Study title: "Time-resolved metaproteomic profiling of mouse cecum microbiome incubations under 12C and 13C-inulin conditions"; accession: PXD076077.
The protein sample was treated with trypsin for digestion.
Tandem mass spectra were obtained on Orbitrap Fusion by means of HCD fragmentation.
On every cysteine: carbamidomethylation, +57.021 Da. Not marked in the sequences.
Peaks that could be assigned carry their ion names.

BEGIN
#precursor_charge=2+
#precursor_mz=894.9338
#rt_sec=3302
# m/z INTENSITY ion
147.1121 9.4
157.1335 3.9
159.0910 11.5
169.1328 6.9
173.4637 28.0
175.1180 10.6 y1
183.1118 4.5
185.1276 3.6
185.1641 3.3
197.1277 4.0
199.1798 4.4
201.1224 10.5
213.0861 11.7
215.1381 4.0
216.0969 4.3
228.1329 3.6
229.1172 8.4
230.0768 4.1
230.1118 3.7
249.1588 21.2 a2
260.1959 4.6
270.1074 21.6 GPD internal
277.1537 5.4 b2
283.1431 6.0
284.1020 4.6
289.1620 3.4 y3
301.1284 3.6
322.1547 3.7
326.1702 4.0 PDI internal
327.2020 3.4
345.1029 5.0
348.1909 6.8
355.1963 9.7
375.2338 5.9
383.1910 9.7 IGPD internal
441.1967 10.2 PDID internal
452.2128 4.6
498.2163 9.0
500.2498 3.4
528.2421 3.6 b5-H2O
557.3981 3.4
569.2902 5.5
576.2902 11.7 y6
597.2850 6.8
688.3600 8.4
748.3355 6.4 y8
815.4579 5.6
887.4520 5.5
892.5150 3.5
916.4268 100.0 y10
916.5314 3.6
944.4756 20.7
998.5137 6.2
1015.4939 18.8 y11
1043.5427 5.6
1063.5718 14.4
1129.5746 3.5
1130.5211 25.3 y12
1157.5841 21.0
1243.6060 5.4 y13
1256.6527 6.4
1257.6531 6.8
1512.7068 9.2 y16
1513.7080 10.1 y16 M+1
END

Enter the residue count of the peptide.
Residues: 18.

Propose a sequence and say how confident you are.
1. YIGPDIDVPAGDMGVGGR | 99%